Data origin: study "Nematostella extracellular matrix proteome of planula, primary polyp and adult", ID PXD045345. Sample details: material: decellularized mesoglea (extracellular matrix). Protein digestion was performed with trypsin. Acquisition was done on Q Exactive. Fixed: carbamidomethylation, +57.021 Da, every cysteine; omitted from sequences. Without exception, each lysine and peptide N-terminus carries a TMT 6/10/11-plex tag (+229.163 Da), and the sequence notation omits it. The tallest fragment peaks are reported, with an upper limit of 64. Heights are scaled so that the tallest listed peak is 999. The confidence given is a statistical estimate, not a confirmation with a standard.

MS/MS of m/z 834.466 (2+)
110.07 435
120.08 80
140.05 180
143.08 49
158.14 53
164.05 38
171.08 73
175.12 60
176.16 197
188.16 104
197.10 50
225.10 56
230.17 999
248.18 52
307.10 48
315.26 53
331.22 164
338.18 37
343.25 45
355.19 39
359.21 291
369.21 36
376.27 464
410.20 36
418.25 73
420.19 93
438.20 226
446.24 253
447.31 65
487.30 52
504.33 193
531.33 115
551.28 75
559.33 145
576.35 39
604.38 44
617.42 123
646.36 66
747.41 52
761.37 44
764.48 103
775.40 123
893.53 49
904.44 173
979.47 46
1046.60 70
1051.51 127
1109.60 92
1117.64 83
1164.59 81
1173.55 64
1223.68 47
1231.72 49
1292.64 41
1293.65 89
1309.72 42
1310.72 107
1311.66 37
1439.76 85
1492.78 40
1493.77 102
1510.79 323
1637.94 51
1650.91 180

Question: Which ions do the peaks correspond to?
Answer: 120.08 -> imm F; 230.17 -> intact tag; 331.22 -> a1; 359.21 -> b1; 376.27 -> y1; 418.25 -> a2; 446.24 -> b2; 487.30 -> y2-NH3; 504.33 -> y2; 531.33 -> a3; 559.33 -> b3; 617.42 -> y3; 646.36 -> b4; 747.41 -> a5; 764.48 -> y4; 775.40 -> b5; 893.53 -> y5; 904.44 -> b6; 1051.51 -> b7; 1109.60 -> y7; 1164.59 -> b8; 1292.64 -> b9; 1309.72 -> y9

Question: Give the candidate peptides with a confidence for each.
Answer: ESISEEFLQK
How sure: 99%

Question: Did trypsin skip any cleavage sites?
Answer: No missed sites.

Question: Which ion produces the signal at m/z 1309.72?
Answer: Peak at m/z 1309.72, assigned y9: the last 9 residues (SISEEFLQK), charge 1+.

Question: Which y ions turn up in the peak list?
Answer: y1, y2, y3, y4, y5, y7 and y9.